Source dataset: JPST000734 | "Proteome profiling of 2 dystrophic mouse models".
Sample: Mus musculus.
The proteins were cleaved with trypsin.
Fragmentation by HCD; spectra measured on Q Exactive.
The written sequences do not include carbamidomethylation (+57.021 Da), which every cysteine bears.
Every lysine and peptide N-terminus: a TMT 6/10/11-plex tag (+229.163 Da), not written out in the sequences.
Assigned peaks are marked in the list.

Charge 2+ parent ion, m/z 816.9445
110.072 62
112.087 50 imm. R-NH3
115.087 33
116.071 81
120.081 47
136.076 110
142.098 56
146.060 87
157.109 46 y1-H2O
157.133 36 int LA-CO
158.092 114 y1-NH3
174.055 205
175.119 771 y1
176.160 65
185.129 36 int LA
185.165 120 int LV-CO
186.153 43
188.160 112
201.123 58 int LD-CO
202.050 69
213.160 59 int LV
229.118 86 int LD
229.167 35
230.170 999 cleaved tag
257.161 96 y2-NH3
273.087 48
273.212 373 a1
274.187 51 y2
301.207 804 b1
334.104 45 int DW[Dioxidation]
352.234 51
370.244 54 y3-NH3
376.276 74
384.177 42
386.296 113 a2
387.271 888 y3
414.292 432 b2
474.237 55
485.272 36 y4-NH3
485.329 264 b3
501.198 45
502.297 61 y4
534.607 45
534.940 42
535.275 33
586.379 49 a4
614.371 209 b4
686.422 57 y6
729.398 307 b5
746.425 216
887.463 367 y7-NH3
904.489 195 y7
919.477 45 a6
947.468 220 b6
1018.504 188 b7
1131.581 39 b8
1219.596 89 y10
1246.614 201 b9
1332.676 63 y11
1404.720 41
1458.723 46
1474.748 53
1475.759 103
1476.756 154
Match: ALAEDW[Dioxidation]ALDLVR [high, 90%]
Molecular formula: C70[13C]4H118N17[15N]O23; Monoisotopic mass: 1631.8722 Da; Precursor mass error: +1.4 ppm; Bond coverage: 11 of 11; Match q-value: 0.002; From protein: Adenylyltransferase and sulfurtransferase MOCS3 (Mocs3, A2BDX3); Protein's organism: Mus musculus; Residues whose order the peaks leave open: none